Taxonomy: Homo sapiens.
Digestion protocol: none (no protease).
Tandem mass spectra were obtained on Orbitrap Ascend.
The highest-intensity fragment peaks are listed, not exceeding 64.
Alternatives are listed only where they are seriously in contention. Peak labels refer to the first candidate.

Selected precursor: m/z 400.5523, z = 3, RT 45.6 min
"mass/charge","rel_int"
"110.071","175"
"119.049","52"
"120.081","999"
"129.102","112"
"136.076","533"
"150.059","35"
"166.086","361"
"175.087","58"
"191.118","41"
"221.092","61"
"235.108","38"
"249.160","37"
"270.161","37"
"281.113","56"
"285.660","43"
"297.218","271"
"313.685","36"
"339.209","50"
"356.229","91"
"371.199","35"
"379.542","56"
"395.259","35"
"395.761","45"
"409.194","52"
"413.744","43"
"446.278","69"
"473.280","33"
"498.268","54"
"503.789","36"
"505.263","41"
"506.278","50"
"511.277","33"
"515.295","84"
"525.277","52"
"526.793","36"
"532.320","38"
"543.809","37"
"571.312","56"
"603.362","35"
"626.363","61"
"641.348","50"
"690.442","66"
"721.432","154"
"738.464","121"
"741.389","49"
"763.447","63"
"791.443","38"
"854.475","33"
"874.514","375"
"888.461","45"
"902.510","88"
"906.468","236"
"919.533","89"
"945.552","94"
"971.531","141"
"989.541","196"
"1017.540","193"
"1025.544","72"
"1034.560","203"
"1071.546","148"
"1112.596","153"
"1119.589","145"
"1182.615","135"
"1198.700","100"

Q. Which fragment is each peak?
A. y1 +F = 166.09, y2 +D = 281.11, y8 = 1071.55, b4 = 515.30, b7 +KLY = 919.53, b8 +D = 1034.56, b4-NH3 = 498.27, b5-NH3 = 626.36, b5-NH3++ = 313.69, b6-H2O = 738.46, b7-NH3 = 902.51, b8-NH3 = 1017.54, imm(F) = 120.08, imm(Y) = 136.08

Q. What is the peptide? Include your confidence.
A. KTREKLYDF, probability 0.98

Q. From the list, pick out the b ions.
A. b4, b7 and b8.

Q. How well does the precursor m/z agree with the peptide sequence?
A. Against the calculated m/z of 400.5522, the error is +0.4 ppm.

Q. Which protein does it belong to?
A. Phosphatidylinositol 3,4,5-trisphosphate 5-phosphatase 1 (INPP5D, Q92835), residues 859 to 867.

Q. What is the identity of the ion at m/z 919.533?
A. m/z: 919.533 | Ion: b7 | Description: the first 7 residues (KTREKLY), charge 1+